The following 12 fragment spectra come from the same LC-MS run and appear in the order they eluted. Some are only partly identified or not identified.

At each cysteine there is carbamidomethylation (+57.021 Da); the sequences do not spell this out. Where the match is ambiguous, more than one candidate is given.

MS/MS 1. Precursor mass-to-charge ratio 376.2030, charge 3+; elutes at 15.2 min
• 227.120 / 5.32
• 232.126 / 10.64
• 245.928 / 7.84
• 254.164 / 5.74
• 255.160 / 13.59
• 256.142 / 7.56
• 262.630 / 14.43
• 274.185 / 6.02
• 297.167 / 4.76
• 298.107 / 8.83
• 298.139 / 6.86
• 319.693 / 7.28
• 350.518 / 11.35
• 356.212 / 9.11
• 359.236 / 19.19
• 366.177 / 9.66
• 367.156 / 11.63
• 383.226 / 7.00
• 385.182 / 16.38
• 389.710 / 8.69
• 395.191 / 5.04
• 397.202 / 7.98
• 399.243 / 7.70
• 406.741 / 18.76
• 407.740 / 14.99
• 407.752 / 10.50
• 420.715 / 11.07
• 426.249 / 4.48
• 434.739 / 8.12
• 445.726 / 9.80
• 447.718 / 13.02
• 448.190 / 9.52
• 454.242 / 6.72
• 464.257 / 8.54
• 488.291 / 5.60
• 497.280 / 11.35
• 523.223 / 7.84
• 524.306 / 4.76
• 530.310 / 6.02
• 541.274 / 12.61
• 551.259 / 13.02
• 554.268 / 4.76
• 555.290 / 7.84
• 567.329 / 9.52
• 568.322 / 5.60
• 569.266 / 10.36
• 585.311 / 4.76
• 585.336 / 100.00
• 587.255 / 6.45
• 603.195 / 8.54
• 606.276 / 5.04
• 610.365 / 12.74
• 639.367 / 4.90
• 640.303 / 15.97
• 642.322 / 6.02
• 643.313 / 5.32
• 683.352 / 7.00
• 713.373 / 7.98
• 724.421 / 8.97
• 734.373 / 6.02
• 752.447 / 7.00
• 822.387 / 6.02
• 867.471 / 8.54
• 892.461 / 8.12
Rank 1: QADARPEAIR (very strong, 99%)
Intensity explained: 32%; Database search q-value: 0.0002
Assigned peaks:
- 262.630: b5-H2O^2+
- 298.107: b3-NH3
- 298.139: int(PEA)
- 359.236: y3
- 406.741: y7^2+
- 454.242: int(ARPE)
- 464.257: y8^2+
- 488.291: y4
- 567.329: y5-H2O
- 585.336: y5
- 724.421: y6-NH3
- 822.387: b8-NH3

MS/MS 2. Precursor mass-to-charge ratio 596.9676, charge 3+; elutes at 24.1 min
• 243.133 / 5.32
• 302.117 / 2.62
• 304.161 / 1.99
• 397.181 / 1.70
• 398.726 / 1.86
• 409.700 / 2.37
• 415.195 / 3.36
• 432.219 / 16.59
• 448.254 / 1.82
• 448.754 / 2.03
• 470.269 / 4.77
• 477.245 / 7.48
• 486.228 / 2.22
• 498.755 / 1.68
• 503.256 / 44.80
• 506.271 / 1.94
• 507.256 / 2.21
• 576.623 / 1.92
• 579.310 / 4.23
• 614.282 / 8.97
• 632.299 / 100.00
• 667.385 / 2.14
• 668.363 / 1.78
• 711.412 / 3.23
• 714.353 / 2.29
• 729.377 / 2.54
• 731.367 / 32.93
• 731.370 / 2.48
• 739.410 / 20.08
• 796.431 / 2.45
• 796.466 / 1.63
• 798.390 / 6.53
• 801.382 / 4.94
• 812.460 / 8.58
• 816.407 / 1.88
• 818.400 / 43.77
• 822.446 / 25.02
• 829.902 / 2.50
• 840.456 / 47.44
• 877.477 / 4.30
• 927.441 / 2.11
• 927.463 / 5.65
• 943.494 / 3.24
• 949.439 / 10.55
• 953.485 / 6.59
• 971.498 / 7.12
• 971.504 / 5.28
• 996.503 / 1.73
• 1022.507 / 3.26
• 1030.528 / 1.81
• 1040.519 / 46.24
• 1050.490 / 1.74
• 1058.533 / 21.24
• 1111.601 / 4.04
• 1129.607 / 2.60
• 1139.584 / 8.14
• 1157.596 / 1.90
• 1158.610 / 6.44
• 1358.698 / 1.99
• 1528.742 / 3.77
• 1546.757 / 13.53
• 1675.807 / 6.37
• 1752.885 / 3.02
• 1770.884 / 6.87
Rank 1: LEARPTATMSVEAQER (very strong, 99%)
Intensity explained: 86%; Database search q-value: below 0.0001
Assigned peaks:
- 243.133: b2
- 304.161: y2
- 409.700: y7^2+
- 415.195: y3-NH3
- 432.219: y3
- 470.269: b4
- 477.245: b9-H2O^2+
- 486.228: y4-NH3
- 503.256: y4
- 579.310: b11^2+
- 614.282: y5-H2O
- 632.299: y5
- 668.363: b6
- 711.412: a7
- 731.367: y6
- 739.410: b7
- 801.382: y7-NH3
- 812.460: a8
- 818.400: y7
- 822.446: b8-H2O
- 829.902: y15-NH3^2+
- 840.456: b8
- 949.439: y8
- 953.485: b9-H2O
- 971.498: b9
- 1030.528: a10
- 1040.519: b10-H2O
- 1050.490: y9
- 1058.533: b10
- 1129.607: a11
- 1139.584: b11-H2O
- 1157.596: b11
- 1528.742: y14-H2O
- 1546.757: y14
- 1675.807: y15

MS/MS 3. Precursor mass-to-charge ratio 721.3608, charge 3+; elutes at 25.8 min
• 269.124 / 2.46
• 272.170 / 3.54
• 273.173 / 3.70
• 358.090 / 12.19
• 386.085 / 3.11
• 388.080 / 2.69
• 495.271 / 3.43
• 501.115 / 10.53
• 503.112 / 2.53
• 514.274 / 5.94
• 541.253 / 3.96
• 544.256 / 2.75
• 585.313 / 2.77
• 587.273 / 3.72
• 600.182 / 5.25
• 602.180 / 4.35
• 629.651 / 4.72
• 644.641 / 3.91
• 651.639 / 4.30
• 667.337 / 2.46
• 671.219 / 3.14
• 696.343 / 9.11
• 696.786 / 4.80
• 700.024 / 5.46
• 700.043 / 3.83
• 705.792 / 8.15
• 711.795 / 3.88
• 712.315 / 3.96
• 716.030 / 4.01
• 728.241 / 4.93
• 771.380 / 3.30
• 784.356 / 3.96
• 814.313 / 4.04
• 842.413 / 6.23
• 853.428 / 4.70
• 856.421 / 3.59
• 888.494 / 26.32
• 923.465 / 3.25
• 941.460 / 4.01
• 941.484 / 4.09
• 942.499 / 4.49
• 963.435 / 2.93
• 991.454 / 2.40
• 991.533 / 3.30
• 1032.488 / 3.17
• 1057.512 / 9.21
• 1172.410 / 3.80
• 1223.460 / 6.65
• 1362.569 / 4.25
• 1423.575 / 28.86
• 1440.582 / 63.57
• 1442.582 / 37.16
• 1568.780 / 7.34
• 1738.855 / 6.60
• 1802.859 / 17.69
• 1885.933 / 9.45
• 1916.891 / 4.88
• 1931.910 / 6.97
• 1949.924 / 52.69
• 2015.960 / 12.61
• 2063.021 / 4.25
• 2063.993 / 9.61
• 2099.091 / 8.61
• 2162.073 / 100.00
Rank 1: VLFSM[+15.9949]HEQGQTPERPYVK (strong, 90%)
Intensity explained: 41%; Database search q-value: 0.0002
Assigned peaks:
- 495.271: y8^2+
- 587.273: b10^2+
- 700.024: p-CH4SO^3+
- 888.494: y7
- 1568.780: y13
- 1738.855: y15-CH4SO
- 1802.859: y15
- 1916.891: b16
- 1931.910: y16-H2O
- 1949.924: y16
- 2015.960: b17
- 2063.021: y17
- 2162.073: p

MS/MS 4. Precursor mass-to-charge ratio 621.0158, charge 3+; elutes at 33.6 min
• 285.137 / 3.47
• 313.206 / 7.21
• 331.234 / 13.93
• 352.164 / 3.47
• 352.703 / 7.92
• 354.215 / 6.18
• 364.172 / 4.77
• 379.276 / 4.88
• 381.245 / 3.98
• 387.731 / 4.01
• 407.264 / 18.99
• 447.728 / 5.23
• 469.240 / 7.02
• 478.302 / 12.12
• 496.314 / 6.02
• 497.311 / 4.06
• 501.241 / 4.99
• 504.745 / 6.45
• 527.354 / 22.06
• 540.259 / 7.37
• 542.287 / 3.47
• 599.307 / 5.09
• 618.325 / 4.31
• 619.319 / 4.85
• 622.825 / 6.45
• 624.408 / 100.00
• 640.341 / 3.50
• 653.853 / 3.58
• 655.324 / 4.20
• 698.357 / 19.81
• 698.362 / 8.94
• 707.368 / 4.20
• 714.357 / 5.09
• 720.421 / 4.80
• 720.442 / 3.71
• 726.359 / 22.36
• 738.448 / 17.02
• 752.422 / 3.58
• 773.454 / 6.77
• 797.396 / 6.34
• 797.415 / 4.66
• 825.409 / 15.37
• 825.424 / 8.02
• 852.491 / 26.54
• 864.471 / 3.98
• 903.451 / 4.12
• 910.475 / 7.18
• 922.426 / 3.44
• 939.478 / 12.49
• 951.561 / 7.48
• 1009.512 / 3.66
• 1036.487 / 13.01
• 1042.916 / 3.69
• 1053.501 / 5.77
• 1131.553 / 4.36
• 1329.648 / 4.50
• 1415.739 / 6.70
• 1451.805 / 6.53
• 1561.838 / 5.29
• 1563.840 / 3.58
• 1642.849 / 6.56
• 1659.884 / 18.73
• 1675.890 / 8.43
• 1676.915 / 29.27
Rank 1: LAPQKDWAVNNPPVLAK (very strong, 99%)
Intensity explained: 55%; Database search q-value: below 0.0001
Assigned peaks:
- 331.234: y3
- 354.215: int(PQK)
- 407.264: int(PPVL)
- 469.240: int(PQKD)
- 478.302: int(PPVLA)
- 527.354: y5
- 619.319: b11^2+
- 624.408: y6
- 653.853: y12-NH3^2+
- 707.368: b13-H2O^2+
- 726.359: int(PQKDWA)
- 738.448: y7
- 852.491: y8
- 910.475: b8
- 951.561: y9
- 1451.805: y13
- 1561.838: y14-H2O
- 1659.884: y15-NH3
- 1676.915: y15

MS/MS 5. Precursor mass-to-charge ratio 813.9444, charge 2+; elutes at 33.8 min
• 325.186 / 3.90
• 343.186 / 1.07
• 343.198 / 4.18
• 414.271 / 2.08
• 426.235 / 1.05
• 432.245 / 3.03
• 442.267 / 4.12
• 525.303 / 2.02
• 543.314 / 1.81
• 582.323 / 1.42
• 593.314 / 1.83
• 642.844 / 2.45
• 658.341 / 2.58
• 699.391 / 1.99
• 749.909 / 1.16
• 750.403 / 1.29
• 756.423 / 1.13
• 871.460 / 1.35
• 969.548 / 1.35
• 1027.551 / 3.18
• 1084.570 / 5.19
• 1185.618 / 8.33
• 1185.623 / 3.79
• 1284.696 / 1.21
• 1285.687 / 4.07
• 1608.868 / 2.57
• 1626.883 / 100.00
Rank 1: AAISSWAALRGDRPR (strong, 90%)
Intensity explained: 13%; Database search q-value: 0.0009
Assigned peaks:
- 325.186: b4-H2O
- 343.198: b4
- 642.844: y11^2+
- 756.423: y6
- 871.460: b9
- 1027.551: b10
- 1084.570: b11
- 1284.696: y11

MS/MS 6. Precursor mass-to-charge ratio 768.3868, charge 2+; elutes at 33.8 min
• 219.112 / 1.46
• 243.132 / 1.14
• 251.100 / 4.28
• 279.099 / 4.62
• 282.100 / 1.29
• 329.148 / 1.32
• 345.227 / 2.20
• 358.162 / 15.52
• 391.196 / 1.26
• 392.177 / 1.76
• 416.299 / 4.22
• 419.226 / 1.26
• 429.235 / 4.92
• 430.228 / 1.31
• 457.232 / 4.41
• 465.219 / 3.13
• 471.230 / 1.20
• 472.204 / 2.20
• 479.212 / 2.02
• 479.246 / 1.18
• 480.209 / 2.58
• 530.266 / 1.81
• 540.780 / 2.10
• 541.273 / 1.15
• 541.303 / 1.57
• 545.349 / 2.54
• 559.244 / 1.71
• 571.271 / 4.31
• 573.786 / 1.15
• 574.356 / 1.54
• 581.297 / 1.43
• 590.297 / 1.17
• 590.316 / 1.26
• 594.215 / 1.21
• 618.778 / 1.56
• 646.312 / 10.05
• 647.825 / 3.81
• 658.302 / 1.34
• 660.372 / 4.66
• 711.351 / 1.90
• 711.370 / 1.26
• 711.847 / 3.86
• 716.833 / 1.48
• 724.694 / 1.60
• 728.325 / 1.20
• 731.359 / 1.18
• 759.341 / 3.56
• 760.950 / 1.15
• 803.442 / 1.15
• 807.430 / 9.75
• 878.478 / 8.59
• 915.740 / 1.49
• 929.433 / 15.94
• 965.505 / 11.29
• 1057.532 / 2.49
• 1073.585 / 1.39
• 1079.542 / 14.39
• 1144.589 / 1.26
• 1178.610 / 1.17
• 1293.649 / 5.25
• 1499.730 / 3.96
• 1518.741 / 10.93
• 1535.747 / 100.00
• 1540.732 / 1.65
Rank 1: LEDVNSAFDELKR (very strong, 99%)
Intensity explained: 32%; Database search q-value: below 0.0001
Assigned peaks:
- 243.132: b2
- 329.148: int(DVN)
- 358.162: b3
- 416.299: y3
- 429.235: a4
- 457.232: b4
- 545.349: y4
- 571.271: b5
- 581.297: y10-NH3^2+
- 658.302: b6
- 660.372: y5
- 711.847: y12^2+
- 807.430: y6
- 878.478: y7
- 965.505: y8
- 1079.542: y9
- 1178.610: y10
- 1293.649: y11

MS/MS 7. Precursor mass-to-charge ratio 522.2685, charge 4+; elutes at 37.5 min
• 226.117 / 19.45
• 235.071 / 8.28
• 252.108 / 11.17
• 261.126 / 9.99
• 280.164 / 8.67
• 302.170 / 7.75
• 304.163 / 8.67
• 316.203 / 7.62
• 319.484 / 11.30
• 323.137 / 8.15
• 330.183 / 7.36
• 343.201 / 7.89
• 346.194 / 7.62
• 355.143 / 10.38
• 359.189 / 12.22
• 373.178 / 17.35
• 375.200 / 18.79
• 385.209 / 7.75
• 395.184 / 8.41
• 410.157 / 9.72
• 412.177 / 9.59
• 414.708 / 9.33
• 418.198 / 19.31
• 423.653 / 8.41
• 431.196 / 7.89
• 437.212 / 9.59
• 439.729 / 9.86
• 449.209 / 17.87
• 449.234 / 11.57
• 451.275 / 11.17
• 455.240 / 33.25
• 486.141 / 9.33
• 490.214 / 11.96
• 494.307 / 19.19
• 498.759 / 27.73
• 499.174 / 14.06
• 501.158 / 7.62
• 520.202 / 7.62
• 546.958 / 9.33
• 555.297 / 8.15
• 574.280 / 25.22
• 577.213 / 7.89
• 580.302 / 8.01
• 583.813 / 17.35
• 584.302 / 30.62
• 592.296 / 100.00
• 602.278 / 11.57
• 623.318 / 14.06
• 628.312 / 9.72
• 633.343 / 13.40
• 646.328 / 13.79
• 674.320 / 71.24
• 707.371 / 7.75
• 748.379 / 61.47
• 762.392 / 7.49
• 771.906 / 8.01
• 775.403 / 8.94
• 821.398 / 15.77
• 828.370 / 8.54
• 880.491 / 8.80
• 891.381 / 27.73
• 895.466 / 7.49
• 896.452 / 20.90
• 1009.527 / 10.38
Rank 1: STIM[+15.9949]PQFVGLTFGVHNGHK (very strong, 99%)
Intensity explained: 45%; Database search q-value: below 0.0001
Assigned peaks:
- 252.108: int(HN)
- 261.126: int(IM[+15.9949])
- 302.170: b3
- 385.209: b4-CH4SO
- 431.196: b4-H2O
- 449.209: b4
- 455.240: y4
- 498.759: y9^2+
- 555.297: y10^2+
- 583.813: y11^2+
- 592.296: y5
- 633.343: y12^2+
- 646.328: a6
- 674.320: b6
- 748.379: y7
- 762.392: y14-NH3^2+
- 821.398: b7
- 895.466: y8

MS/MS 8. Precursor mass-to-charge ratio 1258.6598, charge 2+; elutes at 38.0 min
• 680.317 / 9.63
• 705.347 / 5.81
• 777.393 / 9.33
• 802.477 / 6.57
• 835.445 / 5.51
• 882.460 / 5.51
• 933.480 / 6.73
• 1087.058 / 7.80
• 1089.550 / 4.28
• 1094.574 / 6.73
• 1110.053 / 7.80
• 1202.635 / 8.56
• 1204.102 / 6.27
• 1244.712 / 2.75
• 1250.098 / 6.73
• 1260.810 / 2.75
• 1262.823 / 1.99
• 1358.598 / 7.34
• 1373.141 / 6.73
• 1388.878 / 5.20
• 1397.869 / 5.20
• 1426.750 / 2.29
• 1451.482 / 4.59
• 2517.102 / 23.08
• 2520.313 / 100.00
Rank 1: WITPGIVDAHSHLGVYPSPGVSAR (weak, 60%)
Assigned peaks:
- 705.347: b13-H2O^2+
- 882.460: b8
- 933.480: y9
- 1089.550: y11
- 1202.635: y12
- 1426.750: y14

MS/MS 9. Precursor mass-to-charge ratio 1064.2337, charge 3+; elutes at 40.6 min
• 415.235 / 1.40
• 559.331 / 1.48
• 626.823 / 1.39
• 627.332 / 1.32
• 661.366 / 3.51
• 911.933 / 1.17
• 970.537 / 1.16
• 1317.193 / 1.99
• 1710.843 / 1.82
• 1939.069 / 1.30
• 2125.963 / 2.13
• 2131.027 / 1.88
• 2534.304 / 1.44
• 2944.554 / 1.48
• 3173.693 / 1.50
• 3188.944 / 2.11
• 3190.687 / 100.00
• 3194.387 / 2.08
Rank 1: FVVGGVVATSPIKLPDQTEPASAAGHPFLER (weak, 60%)
Assigned peaks:
- 559.331: b6
- 626.823: y12^2+
- 661.366: y5
- 911.933: y17^2+
- 1939.069: b19
- 2944.554: y29
- 3190.687: p

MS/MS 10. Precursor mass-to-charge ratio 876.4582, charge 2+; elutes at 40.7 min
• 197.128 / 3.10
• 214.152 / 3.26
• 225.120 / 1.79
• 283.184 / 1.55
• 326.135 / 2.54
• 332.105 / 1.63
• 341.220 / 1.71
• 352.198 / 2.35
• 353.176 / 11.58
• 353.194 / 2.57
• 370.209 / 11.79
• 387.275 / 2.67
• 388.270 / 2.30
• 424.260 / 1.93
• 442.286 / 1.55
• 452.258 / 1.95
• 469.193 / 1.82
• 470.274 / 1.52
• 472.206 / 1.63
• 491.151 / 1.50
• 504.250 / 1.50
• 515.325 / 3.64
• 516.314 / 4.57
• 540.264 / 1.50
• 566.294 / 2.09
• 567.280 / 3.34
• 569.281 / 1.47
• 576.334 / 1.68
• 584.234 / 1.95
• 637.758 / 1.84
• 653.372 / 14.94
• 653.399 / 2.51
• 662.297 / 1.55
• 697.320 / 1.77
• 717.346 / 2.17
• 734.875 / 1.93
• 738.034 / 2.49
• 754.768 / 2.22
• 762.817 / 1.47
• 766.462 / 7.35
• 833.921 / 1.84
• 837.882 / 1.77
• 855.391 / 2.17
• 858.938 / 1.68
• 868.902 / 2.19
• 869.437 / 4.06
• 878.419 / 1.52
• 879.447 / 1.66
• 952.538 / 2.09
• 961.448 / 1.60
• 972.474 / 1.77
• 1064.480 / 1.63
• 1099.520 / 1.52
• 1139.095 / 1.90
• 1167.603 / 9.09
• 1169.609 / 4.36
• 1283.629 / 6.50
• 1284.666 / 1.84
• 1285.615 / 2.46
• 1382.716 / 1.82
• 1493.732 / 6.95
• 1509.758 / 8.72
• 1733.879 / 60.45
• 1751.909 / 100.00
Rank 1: QLQVDESWIHEIVR (very strong, 99%)
Intensity explained: 54%; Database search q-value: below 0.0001
Assigned peaks:
- 214.152: a2
- 225.120: b2-NH3
- 341.220: int(LQV)
- 352.198: b3-H2O
- 353.176: b3-NH3
- 370.209: b3
- 387.275: y3
- 452.258: b4-NH3
- 472.206: int(QVDE)
- 516.314: y4
- 566.294: b5-H2O
- 567.280: b5-NH3
- 653.372: y5
- 766.462: y6
- 952.538: y7
- 1099.520: b9
- 1283.629: y10
- 1382.716: y11
- 1493.732: y12-NH3
- 1751.909: p

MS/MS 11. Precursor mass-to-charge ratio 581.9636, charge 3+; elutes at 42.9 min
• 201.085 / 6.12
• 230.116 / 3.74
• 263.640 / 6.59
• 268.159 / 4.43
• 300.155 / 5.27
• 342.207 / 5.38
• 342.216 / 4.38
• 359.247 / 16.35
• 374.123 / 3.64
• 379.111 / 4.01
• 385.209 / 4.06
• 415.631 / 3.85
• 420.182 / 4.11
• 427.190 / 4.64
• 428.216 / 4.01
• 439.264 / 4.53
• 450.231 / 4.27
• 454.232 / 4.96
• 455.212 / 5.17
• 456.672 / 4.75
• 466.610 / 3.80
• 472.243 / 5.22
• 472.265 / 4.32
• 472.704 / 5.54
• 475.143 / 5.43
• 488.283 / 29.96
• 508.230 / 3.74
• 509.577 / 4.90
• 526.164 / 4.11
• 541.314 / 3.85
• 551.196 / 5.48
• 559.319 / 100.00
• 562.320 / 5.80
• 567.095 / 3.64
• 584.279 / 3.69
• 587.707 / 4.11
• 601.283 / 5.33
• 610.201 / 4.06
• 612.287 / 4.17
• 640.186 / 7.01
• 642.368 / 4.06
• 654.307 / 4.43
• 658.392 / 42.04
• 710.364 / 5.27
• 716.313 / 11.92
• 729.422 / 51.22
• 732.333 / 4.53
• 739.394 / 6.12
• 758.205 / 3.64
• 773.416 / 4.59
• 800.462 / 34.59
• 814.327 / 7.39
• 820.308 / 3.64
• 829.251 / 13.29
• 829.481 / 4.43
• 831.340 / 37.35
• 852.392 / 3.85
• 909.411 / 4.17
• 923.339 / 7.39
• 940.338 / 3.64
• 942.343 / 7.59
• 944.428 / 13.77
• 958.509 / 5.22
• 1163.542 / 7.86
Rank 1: QTIEEDDIAAVAEALR (very strong, 99%)
Intensity explained: 60%; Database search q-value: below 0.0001
Assigned peaks:
- 230.116: b2
- 300.155: int(DIA)
- 342.216: y3-NH3
- 374.123: int(EED)
- 385.209: int(AEAL)
- 454.232: b4-H2O
- 455.212: b4-NH3
- 472.243: b4
- 488.283: y4
- 541.314: y5-H2O
- 559.319: y5
- 601.283: b5
- 658.392: y6
- 716.313: b6
- 729.422: y7
- 800.462: y8
- 831.340: b7
- 944.428: b8

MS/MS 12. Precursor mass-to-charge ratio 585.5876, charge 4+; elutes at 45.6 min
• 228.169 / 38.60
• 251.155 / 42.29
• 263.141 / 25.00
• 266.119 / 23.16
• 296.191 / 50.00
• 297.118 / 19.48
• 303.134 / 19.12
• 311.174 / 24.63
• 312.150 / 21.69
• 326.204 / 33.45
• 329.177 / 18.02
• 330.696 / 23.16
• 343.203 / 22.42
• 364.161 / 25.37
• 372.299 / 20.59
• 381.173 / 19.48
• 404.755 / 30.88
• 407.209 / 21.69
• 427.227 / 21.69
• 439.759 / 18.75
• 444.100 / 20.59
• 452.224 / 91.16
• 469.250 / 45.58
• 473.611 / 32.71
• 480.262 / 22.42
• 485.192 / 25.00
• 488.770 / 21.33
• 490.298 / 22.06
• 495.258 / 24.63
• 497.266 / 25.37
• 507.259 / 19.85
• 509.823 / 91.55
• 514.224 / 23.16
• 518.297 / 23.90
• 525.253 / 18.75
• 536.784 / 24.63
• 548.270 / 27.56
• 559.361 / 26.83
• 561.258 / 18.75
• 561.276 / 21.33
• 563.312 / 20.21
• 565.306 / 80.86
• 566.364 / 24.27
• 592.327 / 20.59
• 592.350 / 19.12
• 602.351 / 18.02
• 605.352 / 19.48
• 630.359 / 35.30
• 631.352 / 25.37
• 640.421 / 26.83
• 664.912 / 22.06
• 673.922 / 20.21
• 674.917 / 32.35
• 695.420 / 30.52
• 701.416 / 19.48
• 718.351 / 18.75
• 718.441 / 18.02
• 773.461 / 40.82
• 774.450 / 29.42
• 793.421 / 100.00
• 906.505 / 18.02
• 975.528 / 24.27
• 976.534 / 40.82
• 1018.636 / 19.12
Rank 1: SNIHIIDLSQSIPLLHQALVK (strong, 90%)
Intensity explained: 35%; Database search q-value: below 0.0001
Assigned peaks:
- 228.169: y2-H2O
- 330.696: b6-H2O^2+
- 404.755: y7^2+
- 452.224: b4
- 497.266: b9^2+
- 509.823: y9^2+
- 565.306: b5
- 566.364: y10^2+
- 592.350: y16^3+
- 664.912: y12-H2O^2+
- 673.922: y12^2+
- 695.420: y6
- 793.421: b7
- 906.505: b8
- 975.528: b9-H2O
- 1018.636: y9

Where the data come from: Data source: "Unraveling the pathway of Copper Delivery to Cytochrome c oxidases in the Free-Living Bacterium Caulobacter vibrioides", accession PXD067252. In terms of species, the sample is from Caulobacter vibrioides NA1000. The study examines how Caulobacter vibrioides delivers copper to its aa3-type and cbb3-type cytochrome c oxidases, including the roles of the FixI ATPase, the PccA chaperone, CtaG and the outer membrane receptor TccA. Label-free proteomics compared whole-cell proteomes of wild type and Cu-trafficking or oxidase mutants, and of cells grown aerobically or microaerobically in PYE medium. Recorded for this sample: strain: NA1000; material: whole cells. The peptides result from digestion with trypsin. The peptides were measured on timsTOF Pro.